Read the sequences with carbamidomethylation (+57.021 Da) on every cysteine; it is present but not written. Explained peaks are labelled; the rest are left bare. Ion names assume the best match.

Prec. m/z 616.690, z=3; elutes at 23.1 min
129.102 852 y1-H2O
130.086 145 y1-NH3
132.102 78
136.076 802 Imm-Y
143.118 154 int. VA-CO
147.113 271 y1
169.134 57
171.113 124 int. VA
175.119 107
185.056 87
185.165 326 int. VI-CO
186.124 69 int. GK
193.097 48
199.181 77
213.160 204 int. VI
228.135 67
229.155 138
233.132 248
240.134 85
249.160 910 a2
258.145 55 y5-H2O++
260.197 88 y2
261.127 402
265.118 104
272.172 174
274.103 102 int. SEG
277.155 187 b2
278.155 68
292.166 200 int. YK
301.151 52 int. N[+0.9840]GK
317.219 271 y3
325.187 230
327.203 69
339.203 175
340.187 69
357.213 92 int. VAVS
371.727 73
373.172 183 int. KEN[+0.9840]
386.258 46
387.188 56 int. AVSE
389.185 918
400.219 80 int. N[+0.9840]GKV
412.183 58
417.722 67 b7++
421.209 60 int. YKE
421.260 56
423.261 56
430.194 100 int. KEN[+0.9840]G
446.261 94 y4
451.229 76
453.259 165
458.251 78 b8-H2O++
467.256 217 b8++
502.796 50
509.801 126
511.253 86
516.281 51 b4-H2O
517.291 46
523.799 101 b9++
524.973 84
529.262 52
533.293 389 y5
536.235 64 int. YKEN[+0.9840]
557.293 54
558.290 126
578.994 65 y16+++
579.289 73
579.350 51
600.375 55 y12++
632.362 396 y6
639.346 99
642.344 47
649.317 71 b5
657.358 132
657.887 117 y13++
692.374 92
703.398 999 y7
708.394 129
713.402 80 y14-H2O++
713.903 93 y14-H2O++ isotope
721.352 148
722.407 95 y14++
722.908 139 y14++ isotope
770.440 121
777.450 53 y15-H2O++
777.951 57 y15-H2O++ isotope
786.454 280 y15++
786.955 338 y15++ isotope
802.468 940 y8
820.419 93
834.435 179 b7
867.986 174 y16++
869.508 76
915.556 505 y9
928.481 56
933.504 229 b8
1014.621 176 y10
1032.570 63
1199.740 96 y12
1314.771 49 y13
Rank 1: IYKEN[+0.9840]GKVIVAVSEGIK (prob. 99%)
Modifications: deamidation on N5
Molecular formula: C84H142N20O26
Matched intensity: 68%
Precursor neutral mass: 1847.048 Da
Residues the ladder does not order: G6-K7

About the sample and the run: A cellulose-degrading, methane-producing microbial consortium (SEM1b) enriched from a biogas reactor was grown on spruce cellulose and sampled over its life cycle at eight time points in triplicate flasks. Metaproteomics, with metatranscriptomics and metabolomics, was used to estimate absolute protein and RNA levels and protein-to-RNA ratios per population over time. Experimental condition: organism: SEM1b microbial consortium (Ruminiclostridium thermocellum, Coprothermobacter proteolyticus, Methanothermobacter thermautotrophicus and others); material: cells from culture; medium: spruce cellulose medium; time: 38 h. The sample was digested using trypsin. Setup: Q Exactive, HCD.